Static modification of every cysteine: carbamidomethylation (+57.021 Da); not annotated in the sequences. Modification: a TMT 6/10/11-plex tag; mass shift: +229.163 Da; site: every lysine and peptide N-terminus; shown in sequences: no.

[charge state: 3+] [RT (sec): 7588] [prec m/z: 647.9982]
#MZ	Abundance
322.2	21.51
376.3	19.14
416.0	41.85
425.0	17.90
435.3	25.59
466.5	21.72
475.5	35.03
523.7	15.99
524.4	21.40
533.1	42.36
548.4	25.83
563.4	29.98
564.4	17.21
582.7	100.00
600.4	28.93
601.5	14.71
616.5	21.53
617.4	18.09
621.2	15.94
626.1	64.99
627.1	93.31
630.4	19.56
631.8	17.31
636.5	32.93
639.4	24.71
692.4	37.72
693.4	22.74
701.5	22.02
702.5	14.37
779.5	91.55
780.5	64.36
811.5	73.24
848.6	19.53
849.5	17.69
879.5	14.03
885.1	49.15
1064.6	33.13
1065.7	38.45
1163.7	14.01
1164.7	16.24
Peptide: QEITFTDVSEQLM(ox)R - very strong, 99%
Mods: oxidation on M13; Calculated mass: 1940.9716 Da; Precursor mass error: +0.6 ppm; Explained intensity: 44%; Organism: Homo sapiens; Observed mass: 1940.973 Da; Stretches of unproven order: Q1-I3, T6-D7, M13-R14
Fragment assignments: 322.2 = y(2) | 425.0 = b(5)++ | 435.3 = y(3) | 533.1 = b(7)++ | 563.4 = y(4) | 582.7 = b(8)++ | 600.4 = b(3) | 601.5 = b(3) M+1 | 621.2 = y(10)++ | 626.1 = b(9)++ | 692.4 = y(5) | 701.5 = b(4) | 779.5 = y(6) | 848.6 = b(5) | 1064.6 = b(7) | 1163.7 = b(8)

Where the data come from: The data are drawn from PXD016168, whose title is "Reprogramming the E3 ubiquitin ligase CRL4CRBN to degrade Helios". The sample originates from Homo sapiens. The proteins underwent trypsin digestion. MS/MS on Orbitrap Fusion Lumos, fragmentation by CID. MS2 resolution: low (0.5 m/z tolerance).